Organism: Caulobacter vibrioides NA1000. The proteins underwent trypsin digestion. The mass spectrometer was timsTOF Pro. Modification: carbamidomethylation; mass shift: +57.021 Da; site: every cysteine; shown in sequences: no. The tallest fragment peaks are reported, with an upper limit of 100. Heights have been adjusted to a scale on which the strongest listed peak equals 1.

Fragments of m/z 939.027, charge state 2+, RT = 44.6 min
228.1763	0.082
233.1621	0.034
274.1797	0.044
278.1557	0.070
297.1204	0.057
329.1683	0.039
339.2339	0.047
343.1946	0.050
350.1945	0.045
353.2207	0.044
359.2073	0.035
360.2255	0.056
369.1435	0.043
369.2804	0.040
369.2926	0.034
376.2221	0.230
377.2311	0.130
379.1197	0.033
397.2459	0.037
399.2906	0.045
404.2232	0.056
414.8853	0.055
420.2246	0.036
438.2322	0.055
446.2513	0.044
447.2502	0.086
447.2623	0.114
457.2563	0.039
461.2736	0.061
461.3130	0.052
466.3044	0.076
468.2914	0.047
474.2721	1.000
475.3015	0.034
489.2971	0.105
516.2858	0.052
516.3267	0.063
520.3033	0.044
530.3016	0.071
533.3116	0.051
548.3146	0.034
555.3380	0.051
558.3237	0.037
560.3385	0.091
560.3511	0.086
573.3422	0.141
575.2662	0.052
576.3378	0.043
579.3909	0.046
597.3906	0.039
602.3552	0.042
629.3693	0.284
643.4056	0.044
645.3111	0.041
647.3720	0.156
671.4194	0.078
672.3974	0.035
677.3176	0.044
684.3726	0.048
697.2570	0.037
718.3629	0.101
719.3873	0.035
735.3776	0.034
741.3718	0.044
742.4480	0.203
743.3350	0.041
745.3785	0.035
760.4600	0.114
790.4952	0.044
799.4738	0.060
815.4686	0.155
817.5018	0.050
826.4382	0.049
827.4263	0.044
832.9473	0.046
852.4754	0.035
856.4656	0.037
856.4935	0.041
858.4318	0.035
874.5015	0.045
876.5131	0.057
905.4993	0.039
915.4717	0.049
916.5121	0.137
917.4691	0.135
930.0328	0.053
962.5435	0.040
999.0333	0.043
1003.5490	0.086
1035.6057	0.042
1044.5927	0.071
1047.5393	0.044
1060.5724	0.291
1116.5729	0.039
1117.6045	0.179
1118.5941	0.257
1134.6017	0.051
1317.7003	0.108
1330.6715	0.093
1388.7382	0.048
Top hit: IVYIASLGGSTLEVPVMK [99%]
Monoisotopic mass: 1876.0380 Da | Explained intensity: 47% | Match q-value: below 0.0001 | Neutral mass: 1876.039 Da
Peak labels: y2 = 278.1557 | y3-18 = 359.2073 | b3 = 376.2221 | internal VYIA = 447.2623 | y4 = 474.2721 | b5 = 560.3385 | y5 = 573.3422 | b6-18 = 629.3693 | b6 = 647.3720 | y6-18 = 684.3726 | b7-18 = 742.4480 | b7 = 760.4600 | b8-18 = 799.4738 | y7 = 815.4686 | y16^2+ = 832.9473 | b9-18 = 856.4935 | b9 = 874.5015 | y8 = 916.5121 | precursor-18^2+ = 930.0328 | y9 = 1003.5490 | y10 = 1060.5724 | y11 = 1117.6045 | y13 = 1317.7003 | y14 = 1388.7382